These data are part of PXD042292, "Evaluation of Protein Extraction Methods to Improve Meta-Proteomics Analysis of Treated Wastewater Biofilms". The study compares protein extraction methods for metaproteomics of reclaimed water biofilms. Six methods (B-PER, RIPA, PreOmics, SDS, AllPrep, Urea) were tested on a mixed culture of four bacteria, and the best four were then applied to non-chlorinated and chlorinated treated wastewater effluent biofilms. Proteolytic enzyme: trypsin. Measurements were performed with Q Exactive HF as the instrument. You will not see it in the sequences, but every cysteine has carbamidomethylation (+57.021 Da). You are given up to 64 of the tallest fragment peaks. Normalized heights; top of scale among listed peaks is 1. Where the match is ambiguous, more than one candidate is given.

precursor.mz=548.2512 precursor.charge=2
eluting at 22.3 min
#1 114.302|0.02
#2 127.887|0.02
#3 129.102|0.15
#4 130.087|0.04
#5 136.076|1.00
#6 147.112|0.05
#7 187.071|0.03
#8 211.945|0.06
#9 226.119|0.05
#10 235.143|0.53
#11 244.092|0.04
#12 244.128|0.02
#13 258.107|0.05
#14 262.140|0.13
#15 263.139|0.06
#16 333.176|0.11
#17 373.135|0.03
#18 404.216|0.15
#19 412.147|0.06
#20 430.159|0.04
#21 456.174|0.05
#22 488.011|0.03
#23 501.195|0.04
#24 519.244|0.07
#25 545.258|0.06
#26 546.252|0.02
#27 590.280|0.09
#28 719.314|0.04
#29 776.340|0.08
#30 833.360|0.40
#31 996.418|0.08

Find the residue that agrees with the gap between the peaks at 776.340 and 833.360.
With a residue mass of 57.021, glycine (G) matches the gap of 57.020.

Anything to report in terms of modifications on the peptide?
No, nothing to report.

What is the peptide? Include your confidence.
VYGGEADAADK (0.99)

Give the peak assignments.
129.102 y1-H2O
130.087 y1-NH3
136.076 imm(Y)
147.112 y1
187.071 internal GE
235.143 a2
244.092 internal GGE
244.128 y2-H2O
258.107 internal GEA
262.140 y2
263.139 b2
333.176 y3
373.135 internal GEAD
404.216 y4
519.244 y5
590.280 y6
719.314 y7
776.340 y8
833.360 y9
996.418 y10

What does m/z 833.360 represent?
Ion y9 is the peak at m/z 833.360: the last 9 residues (GGEADAADK), charge 1+.